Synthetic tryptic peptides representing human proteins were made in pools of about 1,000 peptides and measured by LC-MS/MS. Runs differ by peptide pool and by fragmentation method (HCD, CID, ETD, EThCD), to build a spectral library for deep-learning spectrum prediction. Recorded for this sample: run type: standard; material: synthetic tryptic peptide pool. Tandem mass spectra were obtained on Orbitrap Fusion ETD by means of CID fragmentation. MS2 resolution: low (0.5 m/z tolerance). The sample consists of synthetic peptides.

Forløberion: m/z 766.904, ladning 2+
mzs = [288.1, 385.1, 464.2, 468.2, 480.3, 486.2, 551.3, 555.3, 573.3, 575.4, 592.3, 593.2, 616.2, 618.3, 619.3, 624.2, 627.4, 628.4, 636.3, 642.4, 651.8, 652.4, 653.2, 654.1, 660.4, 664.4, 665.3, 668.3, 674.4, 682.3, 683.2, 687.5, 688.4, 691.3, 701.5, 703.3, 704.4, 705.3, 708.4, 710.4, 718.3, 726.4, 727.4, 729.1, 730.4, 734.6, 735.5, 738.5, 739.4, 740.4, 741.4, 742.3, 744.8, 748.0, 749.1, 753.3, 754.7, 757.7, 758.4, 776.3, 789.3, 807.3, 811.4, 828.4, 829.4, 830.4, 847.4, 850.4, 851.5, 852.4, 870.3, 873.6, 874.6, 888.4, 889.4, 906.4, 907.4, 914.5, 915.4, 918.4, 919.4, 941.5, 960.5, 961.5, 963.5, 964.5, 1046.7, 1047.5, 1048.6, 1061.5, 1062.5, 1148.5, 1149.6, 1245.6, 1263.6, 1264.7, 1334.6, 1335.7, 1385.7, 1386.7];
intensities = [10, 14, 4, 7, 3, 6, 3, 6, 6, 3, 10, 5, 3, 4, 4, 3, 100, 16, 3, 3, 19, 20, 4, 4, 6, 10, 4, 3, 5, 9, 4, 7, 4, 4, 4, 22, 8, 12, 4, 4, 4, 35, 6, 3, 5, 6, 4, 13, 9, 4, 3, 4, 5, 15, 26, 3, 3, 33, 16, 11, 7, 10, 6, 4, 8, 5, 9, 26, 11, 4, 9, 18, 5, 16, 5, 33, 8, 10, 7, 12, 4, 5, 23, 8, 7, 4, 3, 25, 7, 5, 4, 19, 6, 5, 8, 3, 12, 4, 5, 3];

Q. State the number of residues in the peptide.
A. 14 residues.

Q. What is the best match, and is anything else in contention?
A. PTADTSSFVPLELR
Match confidence: firm

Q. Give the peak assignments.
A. 288.1 y2 | 385.1 b4 | 468.2 b5-H2O | 486.2 b5 | 555.3 b6-H2O | 573.3 b6 | 627.4 y5 | 628.4 y5 iso1 | 708.4 y6-H2O | 726.4 y6 | 727.4 y6 iso1 | 757.7 parent-H2O²⁺ | 789.3 b8-H2O | 807.3 b8 | 873.6 y7 | 874.6 y7 iso1 | 888.4 b9-H2O | 889.4 b9-H2O iso1 | 906.4 b9 | 907.4 b9 iso1 | 960.5 y8 | 961.5 y8 iso1 | 1047.5 y9 | 1048.6 y9 iso1 | 1148.5 y10 | 1149.6 y10 iso1 | 1263.6 y11 | 1264.7 y11 iso1 | 1334.6 y12 | 1335.7 y12 iso1

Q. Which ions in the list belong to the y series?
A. y2, y5, y6, y7, y8, y9, y10, y11 and y12.

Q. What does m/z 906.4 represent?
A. The signal at m/z 906.4 corresponds to b9, namely the first 9 residues (PTADTSSFV), charge 1+.